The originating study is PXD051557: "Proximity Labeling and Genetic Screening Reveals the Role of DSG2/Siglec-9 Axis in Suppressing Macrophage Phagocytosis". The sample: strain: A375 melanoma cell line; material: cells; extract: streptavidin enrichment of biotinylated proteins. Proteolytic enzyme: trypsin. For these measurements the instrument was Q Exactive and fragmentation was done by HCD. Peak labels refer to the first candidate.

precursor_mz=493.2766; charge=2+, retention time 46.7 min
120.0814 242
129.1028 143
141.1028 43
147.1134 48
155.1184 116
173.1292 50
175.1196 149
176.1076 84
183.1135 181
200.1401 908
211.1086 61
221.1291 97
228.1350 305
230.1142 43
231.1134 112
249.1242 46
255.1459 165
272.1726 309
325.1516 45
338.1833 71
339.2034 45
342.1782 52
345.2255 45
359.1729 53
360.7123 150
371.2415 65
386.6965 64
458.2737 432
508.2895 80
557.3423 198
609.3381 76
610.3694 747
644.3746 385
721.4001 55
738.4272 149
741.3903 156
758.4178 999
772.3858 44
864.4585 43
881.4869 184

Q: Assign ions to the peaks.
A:
175.12 y1+
200.14 a2+
211.11 b2-NH3+
221.13 y4-NH3++
228.14 b2+
255.15 y2-NH3+
272.17 y2+
325.15 b3-NH3+
342.18 b3+
371.24 y3+
458.27 y4+
557.34 y5+
644.37 y6+
741.39 y7-NH3+
758.42 y7+

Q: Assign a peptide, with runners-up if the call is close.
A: NLNSVSVPR (confidence 0.99)

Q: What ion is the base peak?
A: The ion at m/z 758.4178 is y7+, corresponding to the last 7 residues (NSVSVPR), charge 1+.

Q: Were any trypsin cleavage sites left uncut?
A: Zero.